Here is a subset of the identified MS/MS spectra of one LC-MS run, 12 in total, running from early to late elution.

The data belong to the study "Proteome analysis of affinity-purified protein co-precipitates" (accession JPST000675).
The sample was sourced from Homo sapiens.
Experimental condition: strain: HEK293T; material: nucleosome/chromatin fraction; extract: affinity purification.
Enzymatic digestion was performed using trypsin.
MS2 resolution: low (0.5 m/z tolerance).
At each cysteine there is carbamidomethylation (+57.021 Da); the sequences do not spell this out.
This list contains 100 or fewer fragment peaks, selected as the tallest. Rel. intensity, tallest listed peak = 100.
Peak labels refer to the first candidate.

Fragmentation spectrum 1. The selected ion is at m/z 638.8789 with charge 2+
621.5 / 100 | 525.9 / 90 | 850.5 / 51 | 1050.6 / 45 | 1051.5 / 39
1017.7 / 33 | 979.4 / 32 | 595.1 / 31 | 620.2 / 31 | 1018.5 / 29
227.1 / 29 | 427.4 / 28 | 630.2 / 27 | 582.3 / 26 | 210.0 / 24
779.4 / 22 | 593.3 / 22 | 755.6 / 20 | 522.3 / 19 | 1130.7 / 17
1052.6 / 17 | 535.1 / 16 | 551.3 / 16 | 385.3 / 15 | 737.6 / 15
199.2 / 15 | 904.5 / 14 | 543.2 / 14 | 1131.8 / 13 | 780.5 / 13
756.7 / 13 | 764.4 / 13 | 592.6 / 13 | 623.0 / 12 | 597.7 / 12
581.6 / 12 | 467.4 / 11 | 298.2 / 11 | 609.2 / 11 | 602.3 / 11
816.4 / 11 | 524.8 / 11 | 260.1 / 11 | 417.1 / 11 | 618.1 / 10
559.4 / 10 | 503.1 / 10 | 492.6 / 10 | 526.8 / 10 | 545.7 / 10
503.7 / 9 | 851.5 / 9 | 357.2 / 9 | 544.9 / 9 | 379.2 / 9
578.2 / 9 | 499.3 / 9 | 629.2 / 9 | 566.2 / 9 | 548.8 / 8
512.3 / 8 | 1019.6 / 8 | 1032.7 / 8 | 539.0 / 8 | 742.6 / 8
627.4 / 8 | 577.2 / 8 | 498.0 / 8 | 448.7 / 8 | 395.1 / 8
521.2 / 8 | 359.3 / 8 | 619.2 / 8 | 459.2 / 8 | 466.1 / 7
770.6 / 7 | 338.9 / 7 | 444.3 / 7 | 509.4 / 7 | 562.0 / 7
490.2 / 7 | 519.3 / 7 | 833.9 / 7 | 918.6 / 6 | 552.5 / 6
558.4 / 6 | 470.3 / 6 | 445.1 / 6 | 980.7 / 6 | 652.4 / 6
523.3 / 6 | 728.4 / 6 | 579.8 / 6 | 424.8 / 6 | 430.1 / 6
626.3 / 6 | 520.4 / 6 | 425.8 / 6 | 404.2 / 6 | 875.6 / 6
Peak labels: 525.9: y9++ | 850.5: y7 | 1050.6: y9 | 1017.7: b9 | 979.4: y8 | 227.1: b2 | 427.4: b4 | 630.2: p-H2O++ | 779.4: y6 | 755.6: b7 | 522.3: y4 | 1130.7: b10 | 199.2: a2 | 1131.8: b10 13C | 780.5: y6 13C | 298.2: b3 | 260.1: y2 | 851.5: y7 13C | 359.3: y3 | 918.6: b8 | 470.3: a5 | 523.3: y4 13C | 626.3: b6
Interpretation: LLAEAKEYVIK (99%)

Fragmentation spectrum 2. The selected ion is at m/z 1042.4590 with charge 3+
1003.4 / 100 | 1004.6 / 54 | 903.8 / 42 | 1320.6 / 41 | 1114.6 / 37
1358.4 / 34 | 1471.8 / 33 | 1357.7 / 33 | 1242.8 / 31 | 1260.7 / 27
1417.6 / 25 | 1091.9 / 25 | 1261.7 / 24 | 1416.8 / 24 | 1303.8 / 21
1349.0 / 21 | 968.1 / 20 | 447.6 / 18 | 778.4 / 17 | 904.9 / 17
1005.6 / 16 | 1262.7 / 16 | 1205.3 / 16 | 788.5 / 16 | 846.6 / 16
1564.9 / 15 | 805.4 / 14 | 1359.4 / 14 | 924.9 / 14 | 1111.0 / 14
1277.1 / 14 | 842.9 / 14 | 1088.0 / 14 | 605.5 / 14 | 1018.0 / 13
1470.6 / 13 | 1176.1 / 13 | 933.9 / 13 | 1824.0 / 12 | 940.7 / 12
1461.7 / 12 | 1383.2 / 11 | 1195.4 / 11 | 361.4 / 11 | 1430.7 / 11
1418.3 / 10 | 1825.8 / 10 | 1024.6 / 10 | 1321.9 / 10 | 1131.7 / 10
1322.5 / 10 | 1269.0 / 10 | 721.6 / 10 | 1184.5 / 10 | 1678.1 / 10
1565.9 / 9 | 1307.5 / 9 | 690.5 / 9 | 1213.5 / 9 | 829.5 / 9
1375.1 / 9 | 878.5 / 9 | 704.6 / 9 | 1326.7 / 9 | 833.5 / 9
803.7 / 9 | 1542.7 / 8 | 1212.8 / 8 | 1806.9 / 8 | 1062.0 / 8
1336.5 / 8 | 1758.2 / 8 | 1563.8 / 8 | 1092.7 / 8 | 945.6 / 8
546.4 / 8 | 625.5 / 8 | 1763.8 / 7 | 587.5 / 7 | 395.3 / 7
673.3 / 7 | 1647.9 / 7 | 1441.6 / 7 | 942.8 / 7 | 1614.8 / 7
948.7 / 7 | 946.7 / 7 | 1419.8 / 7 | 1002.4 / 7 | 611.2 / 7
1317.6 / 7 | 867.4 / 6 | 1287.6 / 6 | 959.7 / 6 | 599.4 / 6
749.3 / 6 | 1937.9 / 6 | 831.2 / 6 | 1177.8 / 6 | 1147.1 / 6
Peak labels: 1003.4: y9 | 1004.6: y9 13C | 903.8: y16++ | 1320.6: b12 | 1114.6: y10-NH3 | 1260.7: y11 | 1417.6: b13-NH3 | 1261.7: y11 13C | 1416.8: y13 | 846.6: y15++ or b15-H2O++ | 1277.1: y23++ | 605.5: y5 | 1470.6: y26++ | 1461.7: y26-H2O++ | 1383.2: b25++ | 361.4: y3 | 1430.7: b26-H2O++ | 1131.7: y10 | 1184.5: y21++ | 1212.8: y22++ | 1062.0: b19++ | 1563.8: y14 | 945.6: b9 | 587.5: y5-H2O | 395.3: b4-H2O
Interpretation: GKNICEGGEEMDNKFGVEQPEGDEDLTK (99%)

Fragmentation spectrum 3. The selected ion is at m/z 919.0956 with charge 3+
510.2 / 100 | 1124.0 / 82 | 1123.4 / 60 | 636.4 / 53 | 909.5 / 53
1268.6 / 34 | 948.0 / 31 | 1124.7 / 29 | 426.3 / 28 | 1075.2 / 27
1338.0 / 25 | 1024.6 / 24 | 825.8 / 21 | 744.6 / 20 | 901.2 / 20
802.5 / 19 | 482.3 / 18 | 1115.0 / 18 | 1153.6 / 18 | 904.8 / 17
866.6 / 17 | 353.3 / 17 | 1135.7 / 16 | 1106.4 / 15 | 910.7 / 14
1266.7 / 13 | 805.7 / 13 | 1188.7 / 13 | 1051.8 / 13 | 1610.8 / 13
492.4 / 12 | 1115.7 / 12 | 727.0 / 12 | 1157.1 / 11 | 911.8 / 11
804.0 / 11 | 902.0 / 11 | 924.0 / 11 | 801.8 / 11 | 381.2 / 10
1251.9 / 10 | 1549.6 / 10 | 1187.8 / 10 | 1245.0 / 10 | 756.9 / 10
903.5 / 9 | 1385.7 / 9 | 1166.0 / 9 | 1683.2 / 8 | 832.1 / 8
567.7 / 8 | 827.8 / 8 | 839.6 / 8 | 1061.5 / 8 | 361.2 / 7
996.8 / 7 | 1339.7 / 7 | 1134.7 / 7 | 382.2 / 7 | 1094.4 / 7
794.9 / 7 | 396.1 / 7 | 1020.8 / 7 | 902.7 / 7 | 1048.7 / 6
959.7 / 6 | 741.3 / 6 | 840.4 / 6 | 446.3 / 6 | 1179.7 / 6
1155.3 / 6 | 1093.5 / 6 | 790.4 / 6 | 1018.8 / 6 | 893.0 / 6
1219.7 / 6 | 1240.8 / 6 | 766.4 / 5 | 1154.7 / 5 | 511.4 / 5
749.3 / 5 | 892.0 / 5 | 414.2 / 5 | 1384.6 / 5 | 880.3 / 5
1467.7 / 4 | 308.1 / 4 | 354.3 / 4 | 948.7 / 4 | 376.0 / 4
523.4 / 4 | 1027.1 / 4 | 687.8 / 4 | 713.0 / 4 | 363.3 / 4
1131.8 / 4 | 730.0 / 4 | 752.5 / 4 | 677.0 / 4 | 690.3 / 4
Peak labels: 510.2: b5 | 1124.0: y21++ | 636.4: y6 | 909.5: y9 | 1268.6: y12 | 426.3: y4 | 1075.2: y20++ | 1024.6: y10 | 744.6: b14++ | 1153.6: y11 | 904.8: y17++ | 866.6: b16++ | 1135.7: y11-H2O | 924.0: b17++ | 801.8: b15++ | 381.2: b4 | 1166.0: b22++ | 1154.7: y11 13C | 511.4: b5 13C | 687.8: b13++ | 363.3: b4-H2O
Interpretation: GGEHEPPSRPCGLLDEDGSEPLPGPR (90%)

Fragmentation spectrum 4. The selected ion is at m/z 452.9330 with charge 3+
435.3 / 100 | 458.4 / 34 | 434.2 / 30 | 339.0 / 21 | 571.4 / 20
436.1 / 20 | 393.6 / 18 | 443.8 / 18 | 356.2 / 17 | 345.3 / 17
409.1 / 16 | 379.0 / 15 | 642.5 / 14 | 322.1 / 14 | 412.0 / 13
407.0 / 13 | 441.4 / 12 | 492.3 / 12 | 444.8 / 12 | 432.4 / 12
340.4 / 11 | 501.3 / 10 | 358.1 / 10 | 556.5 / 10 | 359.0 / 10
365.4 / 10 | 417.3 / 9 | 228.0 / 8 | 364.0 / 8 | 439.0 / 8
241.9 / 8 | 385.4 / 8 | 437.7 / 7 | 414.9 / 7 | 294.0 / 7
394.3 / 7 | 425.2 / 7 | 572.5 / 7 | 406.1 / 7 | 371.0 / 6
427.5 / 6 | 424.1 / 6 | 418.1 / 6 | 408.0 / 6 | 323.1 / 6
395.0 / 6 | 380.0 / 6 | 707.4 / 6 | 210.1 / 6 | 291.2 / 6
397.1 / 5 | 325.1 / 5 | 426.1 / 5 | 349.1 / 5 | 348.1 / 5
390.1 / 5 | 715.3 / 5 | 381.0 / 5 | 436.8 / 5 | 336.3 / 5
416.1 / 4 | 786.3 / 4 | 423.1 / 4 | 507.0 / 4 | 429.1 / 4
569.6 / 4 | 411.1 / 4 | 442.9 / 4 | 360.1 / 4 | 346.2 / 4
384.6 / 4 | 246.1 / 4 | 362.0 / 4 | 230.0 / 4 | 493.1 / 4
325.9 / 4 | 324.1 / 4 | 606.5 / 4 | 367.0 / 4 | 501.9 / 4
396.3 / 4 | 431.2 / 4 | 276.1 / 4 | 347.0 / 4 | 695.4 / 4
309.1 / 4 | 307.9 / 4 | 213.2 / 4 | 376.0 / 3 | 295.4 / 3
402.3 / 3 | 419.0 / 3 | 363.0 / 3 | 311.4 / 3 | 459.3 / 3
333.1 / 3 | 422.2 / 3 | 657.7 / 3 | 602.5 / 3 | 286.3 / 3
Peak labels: 458.4: y4 | 571.4: y5 | 393.6: b9++ | 356.2: b4 | 345.3: y3 | 379.0: y7++ | 642.5: y6 | 501.3: y10++ | 556.5: b12++ or y11-H2O++ | 572.5: y5 13C | 715.3: b8 | 459.3: y4 13C
Interpretation: AGVQSGTNALLVVK (99%)

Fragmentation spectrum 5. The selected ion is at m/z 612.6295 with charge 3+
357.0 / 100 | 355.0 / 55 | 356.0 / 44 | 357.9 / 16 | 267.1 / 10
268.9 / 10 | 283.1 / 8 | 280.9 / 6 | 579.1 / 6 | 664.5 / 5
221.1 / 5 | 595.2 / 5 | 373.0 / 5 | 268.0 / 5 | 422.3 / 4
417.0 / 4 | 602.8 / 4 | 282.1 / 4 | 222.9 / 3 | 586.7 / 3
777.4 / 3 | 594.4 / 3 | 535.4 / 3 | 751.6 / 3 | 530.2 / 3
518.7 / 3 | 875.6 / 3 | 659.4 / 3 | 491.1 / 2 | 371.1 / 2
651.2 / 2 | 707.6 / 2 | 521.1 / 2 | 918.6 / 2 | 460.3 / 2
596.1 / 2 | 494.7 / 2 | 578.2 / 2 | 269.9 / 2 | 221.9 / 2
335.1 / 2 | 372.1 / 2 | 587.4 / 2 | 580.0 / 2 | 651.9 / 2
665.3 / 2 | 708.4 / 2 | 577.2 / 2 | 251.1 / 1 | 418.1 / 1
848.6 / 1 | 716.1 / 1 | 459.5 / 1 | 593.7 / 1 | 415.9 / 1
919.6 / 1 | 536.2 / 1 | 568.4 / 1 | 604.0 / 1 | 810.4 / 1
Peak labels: 664.5: y5 | 422.3: y3 | 777.4: y6 | 535.4: y4 | 751.6: b13++ | 875.6: b7 | 665.3: y5 13C
Interpretation: TREACEQLAIELSCR (90%)

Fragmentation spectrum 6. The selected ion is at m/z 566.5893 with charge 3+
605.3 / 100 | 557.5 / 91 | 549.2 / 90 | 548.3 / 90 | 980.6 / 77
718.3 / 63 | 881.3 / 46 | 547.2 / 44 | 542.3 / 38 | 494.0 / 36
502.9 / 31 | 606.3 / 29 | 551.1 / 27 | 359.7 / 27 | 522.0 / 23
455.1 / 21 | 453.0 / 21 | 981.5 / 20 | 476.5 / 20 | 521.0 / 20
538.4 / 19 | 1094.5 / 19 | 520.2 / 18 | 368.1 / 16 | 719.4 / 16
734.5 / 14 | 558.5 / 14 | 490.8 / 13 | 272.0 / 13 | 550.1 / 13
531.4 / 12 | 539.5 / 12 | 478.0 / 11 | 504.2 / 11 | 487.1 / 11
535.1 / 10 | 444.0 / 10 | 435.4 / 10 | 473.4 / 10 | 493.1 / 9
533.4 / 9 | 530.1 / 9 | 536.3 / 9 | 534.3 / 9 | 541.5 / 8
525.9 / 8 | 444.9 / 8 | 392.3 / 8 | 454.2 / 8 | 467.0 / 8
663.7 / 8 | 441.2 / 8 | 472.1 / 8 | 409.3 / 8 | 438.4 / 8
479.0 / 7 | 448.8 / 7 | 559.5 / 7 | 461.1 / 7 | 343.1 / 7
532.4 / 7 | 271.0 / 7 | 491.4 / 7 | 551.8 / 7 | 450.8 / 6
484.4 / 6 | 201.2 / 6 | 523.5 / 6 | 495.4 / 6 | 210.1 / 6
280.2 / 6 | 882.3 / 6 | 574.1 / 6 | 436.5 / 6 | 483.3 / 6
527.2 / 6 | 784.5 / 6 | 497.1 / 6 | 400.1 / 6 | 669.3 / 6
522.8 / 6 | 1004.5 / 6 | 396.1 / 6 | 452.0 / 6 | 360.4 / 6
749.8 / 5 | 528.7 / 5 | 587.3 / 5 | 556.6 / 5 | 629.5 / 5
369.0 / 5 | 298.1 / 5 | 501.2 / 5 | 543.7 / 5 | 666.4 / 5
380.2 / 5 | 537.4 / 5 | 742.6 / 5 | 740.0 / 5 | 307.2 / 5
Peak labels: 605.3: y5 | 548.3: y4 | 718.3: y6 | 881.3: b7 | 547.2: b9++ | 606.3: y5 13C | 359.7: y6++ | 538.4: b9-H2O++ | 719.4: y6 13C | 490.8: b8++ | 272.0: y2 | 441.2: b7++ | 409.3: y7++ | 882.3: b7 13C | 574.1: b5 | 587.3: y5-H2O | 298.1: b3-H2O
Interpretation: ISDEECFVLGM[Oxidation]EPR (99%)

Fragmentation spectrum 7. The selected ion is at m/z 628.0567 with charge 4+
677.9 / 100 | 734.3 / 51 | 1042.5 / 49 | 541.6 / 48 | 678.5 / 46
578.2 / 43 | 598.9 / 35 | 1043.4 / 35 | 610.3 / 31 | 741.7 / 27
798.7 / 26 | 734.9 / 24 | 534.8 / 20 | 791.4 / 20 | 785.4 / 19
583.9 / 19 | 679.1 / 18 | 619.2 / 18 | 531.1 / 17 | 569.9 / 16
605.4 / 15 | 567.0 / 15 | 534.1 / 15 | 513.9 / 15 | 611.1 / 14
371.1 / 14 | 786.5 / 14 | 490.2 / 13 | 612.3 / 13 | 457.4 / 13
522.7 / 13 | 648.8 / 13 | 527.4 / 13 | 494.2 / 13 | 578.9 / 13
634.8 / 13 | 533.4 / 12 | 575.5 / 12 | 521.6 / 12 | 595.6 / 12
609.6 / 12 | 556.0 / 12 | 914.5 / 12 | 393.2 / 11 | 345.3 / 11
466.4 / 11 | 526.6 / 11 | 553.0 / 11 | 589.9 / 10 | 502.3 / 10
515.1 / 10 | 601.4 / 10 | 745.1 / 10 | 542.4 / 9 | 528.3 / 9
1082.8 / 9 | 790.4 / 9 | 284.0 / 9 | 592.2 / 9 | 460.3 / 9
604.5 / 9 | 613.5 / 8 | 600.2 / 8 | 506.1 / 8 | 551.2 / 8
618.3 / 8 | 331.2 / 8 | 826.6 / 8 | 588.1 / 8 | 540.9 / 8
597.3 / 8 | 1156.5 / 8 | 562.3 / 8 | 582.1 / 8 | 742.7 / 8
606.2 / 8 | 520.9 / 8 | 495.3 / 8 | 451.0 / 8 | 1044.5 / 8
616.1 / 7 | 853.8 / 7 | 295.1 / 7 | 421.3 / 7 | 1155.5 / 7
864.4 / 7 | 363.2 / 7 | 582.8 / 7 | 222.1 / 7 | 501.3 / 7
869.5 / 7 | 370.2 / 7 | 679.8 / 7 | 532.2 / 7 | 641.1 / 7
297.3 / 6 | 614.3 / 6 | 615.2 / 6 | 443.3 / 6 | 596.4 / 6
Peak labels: 677.9: y13++ | 734.3: y14++ | 1042.5: b8 | 541.6: y10++ | 598.9: y11++ | 1043.4: b8 13C | 798.7: y15++ | 785.4: b6 | 531.1: y5 | 605.4: b5-NH3 | 494.2: b4 | 634.8: y12++ | 914.5: b7 | 345.3: y3 | 460.3: y4 | 331.2: b3 | 606.2: b5-NH3 13C | 1155.5: b9 | 869.5: y8 | 532.2: y5 13C | 443.3: y4-NH3
Interpretation: MQAYQYEQISADPDKPLADGIR (99%)

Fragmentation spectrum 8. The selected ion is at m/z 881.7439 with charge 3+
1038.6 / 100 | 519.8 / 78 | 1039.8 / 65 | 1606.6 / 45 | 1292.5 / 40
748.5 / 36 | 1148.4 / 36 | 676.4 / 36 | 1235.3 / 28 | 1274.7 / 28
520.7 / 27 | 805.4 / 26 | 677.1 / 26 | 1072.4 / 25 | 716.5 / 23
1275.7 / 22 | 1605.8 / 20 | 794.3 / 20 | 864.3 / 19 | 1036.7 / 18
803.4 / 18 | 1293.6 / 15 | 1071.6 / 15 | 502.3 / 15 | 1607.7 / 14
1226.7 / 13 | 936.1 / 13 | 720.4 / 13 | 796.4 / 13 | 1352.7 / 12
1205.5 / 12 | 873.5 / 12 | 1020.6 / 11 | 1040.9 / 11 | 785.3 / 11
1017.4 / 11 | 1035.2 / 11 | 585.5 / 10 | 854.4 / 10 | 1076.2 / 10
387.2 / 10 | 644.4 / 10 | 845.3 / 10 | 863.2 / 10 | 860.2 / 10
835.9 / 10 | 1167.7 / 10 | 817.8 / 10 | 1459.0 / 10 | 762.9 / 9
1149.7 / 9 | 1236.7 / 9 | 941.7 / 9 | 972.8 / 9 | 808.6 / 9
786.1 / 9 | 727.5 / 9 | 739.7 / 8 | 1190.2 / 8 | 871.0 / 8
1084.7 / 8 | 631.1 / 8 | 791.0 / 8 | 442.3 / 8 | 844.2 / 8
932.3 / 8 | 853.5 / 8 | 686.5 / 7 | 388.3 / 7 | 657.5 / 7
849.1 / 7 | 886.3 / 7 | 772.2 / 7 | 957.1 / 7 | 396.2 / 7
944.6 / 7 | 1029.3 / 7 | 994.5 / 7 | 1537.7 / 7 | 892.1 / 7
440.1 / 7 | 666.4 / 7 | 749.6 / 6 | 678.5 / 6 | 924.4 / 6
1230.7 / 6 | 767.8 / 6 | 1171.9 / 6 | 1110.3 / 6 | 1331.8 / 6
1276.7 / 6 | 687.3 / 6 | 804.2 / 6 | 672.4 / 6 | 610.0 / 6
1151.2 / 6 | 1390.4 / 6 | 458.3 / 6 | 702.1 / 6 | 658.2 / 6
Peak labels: 1038.6: y9 | 519.8: y9++ | 1039.8: y9 13C | 1292.5: b12 | 748.5: y14++ | 1148.4: b10 | 676.4: y12++ | 1235.3: b23++ | 716.5: y6 | 1605.8: b15 | 794.3: b15-H2O++ | 803.4: b15++ | 1293.6: b12 13C | 1071.6: b20++ | 502.3: y4 | 1205.5: b11 | 1017.4: b9-H2O | 387.2: y3 | 1167.7: y10 | 1236.7: y11-H2O | 941.7: y8 | 1084.7: y20-H2O++ | 844.2: b7-NH3 | 686.5: b13-H2O++ | 1029.3: y19++ | 892.1: y17++ | 440.1: b4-H2O | 458.3: b4
Interpretation: VDENENCSSLGSPSEPPQTLDLVR (99%)

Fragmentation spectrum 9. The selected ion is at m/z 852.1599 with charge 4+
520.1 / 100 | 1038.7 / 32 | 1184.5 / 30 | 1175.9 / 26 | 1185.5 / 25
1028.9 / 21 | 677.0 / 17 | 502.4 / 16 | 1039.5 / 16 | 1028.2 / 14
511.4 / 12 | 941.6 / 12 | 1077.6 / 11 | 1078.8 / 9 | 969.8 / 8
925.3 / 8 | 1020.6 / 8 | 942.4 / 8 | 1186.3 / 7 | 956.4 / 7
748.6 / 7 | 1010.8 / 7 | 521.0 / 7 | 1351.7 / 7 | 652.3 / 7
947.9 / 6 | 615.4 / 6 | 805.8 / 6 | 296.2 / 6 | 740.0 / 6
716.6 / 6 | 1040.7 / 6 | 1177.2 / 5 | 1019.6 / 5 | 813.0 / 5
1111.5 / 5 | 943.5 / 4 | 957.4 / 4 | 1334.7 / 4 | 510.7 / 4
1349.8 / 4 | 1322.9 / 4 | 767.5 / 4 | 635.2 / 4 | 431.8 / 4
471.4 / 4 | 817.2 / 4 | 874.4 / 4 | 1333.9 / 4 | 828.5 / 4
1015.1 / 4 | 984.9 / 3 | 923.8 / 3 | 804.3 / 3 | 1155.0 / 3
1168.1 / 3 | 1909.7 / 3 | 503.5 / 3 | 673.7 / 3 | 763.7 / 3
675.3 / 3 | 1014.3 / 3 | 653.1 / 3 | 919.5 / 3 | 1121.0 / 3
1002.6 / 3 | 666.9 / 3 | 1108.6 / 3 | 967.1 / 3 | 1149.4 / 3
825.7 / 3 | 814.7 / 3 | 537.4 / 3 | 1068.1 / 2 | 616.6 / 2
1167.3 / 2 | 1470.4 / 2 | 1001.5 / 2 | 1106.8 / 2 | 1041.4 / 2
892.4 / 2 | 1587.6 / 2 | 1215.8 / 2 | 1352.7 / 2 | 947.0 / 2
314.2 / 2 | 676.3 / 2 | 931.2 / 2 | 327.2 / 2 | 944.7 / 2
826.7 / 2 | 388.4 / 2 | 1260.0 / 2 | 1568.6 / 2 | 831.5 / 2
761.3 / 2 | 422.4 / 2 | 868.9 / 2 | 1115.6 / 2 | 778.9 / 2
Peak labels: 520.1: y9++ | 1038.7: y9 | 1184.5: b21++ | 1175.9: b21-H2O++ | 1028.9: y19++ | 502.4: y4 | 1039.5: y9 13C | 1028.2: b18++ | 941.6: y8 | 942.4: y8 13C | 1351.7: y12 | 615.4: y5 | 716.6: y6 | 1334.7: y12-NH3 | 1349.8: b11 | 635.2: b5 | 503.5: y4 13C | 616.6: y5 13C | 1106.8: b9 | 1352.7: y12 13C
Interpretation: TYEQIKVDENENCSSLGSPSEPPQTLDLVR (99%)

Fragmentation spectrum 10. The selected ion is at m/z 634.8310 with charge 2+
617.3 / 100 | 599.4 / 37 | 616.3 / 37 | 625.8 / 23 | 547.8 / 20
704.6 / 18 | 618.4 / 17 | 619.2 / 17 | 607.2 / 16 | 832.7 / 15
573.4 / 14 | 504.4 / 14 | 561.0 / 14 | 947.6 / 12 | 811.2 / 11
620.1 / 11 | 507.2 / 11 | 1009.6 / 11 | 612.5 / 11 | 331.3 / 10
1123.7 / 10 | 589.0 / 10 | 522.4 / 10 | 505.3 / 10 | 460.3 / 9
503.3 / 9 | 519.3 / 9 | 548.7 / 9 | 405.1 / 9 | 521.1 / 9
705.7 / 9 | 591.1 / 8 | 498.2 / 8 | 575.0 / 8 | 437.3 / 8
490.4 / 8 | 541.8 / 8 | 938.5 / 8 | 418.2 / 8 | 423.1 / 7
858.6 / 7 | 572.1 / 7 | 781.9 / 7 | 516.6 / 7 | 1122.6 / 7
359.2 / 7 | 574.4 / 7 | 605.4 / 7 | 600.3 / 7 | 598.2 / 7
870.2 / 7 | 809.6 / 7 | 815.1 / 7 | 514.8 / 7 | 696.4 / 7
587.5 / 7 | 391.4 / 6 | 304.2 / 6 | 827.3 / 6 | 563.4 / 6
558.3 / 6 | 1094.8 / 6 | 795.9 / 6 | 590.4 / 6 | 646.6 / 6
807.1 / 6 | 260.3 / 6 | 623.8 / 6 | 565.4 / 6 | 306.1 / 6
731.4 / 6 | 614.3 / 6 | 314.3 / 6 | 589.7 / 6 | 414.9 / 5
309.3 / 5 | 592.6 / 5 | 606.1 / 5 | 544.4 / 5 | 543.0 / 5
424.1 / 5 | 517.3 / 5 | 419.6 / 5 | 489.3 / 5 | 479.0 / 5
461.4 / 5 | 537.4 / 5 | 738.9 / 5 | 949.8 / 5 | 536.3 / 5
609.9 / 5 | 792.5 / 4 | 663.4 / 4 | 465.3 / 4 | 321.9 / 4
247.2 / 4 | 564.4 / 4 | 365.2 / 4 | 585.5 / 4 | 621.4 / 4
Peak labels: 625.8: p-H2O++ | 547.8: y9++ | 704.6: y6 | 832.7: y7 | 573.4: y5 | 947.6: y8 | 1009.6: b9 | 331.3: y3 | 460.3: y4 | 705.7: y6 13C | 437.3: b4 | 938.5: b8 | 1122.6: b10 | 574.4: y5 13C | 809.6: b7 | 696.4: b6 | 304.2: b3-H2O | 260.3: y2 | 565.4: b5 | 314.3: y3-NH3 | 792.5: b7-NH3
Interpretation: SSFDKMIEAIK (99%)

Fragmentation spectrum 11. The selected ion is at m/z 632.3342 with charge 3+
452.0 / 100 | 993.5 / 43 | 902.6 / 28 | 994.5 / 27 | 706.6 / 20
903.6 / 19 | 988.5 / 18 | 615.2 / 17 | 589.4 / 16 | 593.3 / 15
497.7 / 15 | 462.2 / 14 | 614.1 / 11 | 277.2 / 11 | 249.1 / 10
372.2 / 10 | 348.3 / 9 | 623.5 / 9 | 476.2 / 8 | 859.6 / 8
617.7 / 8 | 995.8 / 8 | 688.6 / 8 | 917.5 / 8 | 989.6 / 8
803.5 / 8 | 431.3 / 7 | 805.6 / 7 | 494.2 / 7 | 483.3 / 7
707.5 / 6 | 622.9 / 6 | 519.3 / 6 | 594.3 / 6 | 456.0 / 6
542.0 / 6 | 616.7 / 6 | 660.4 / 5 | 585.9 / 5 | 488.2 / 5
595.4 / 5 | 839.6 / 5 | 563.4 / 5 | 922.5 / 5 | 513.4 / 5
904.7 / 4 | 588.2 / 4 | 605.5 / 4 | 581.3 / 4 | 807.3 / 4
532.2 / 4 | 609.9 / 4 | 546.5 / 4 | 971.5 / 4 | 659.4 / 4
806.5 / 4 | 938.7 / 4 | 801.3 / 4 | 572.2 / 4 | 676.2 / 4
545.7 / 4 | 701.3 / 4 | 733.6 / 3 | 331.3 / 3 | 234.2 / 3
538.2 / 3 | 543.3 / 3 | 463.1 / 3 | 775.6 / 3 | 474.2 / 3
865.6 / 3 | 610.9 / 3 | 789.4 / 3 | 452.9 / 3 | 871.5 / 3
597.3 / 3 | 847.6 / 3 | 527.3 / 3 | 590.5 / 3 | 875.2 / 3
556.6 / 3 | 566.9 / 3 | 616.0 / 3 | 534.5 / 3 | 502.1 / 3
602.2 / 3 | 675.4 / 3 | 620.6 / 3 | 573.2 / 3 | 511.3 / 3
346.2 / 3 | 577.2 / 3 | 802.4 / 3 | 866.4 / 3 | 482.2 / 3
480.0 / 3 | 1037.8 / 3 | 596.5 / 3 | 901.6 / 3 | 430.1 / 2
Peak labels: 452.0: y8++ | 993.5: b9 | 902.6: y8 | 994.5: b9 13C | 706.6: y6 | 903.6: y8 13C | 593.3: y5 | 497.7: b9++ | 277.2: y2-NH3 | 348.3: y3-NH3 | 476.2: y4-H2O | 431.3: b4 | 805.6: y7 | 494.2: y4 | 707.5: y6 13C | 594.3: y5 13C | 660.4: b6 | 922.5: b8
Interpretation: GPEFTKDFAPVIVEAFK (99%)

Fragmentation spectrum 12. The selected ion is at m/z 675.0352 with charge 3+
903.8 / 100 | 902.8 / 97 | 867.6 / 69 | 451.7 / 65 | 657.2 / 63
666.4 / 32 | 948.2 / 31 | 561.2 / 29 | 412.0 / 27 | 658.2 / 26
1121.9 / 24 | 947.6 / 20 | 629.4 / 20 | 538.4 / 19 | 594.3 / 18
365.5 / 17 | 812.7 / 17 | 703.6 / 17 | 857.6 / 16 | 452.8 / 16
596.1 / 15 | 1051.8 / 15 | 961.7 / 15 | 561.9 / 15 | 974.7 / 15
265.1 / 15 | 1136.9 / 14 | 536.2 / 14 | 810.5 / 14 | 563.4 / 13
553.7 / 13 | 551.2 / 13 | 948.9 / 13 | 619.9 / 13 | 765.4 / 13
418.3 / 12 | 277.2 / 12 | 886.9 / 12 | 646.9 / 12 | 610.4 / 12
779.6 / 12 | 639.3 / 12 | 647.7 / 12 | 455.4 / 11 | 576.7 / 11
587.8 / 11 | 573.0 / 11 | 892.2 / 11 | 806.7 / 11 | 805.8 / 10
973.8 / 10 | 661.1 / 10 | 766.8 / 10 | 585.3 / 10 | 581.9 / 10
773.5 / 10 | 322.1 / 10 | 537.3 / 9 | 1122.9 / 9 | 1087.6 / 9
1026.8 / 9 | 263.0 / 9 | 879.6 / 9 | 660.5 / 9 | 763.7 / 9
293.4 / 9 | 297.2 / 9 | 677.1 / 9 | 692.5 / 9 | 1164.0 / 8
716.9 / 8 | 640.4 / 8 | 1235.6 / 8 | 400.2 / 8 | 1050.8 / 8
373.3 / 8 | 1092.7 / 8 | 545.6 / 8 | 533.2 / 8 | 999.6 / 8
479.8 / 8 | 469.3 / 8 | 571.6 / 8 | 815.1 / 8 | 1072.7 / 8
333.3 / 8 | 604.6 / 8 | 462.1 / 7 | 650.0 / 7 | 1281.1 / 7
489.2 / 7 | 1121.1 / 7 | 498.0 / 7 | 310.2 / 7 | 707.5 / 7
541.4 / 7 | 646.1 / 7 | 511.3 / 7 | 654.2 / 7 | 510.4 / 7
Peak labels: 903.8: b8 | 902.8: y8 | 948.2: y17++ | 561.2: y10++ | 1121.9: b10 | 365.5: y3 | 806.7: y14++ | 805.8: y7 | 973.8: y9 | 1122.9: b10 13C | 660.5: b6 | 1050.8: b9 | 489.2: y13+++ | 1121.1: y10 | 541.4: b5-H2O
Interpretation: KGPEFTKDFAPVIVEAFK (98%)